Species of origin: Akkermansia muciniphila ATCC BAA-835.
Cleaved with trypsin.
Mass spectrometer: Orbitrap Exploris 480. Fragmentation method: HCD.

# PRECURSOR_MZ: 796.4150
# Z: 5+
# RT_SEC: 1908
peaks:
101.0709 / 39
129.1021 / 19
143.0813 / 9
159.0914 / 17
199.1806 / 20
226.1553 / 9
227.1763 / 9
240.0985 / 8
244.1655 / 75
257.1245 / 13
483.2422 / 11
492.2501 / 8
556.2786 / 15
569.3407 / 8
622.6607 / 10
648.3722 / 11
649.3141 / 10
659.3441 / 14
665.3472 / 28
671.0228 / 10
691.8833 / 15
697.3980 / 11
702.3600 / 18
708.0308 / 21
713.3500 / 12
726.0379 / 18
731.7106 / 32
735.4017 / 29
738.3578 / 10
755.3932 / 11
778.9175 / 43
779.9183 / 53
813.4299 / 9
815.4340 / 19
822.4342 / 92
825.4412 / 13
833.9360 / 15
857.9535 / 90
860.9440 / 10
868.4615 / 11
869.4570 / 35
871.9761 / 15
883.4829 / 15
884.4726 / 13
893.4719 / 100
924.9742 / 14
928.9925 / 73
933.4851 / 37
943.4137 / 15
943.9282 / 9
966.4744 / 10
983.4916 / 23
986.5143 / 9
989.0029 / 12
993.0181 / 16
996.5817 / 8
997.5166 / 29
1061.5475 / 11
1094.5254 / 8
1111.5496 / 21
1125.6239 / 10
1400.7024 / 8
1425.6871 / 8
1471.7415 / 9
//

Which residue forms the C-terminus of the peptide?
That is lysine (K).

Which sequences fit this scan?
QLNRENLDQWQKLAQQQAAASSSSGLELERPASVPK (99%)

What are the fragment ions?
a1: 101.0709
y1-H2O: 129.1021
internal-AA: 143.0813
immonium W: 159.0914
y2-H2O: 226.1553
y2: 244.1655
internal-QQ: 257.1245
b8-H2O^2: 483.2422
b8^2: 492.2501
b9^2: 556.2786
b15^3: 622.6607
y12^2: 648.3722
b10^2: 649.3141
b16^3: 665.3472
y13^2: 691.8833
b17^3: 708.0308
b11^2: 713.3500
b18^3: 731.7106
y14^2: 735.4017
b6-NH3: 738.3578
y15^2: 778.9175
y16-H2O^2: 813.4299
y16^2: 822.4342
b13^2: 833.9360
y17^2: 857.9535
b14-NH3^2: 860.9440
b7: 868.4615
b14^2: 869.4570
y18-H2O^2: 884.4726
y18^2: 893.4719
b15-NH3^2: 924.9742
y19^2: 928.9925
b15^2: 933.4851
b8-NH3: 966.4744
b8: 983.4916
b16-NH3^2: 989.0029
y20^2: 993.0181
y9: 996.5817
b16^2: 997.5166
b17^2: 1061.5475
b9-NH3: 1094.5254
b9: 1111.5496
y10: 1125.6239
b11: 1425.6871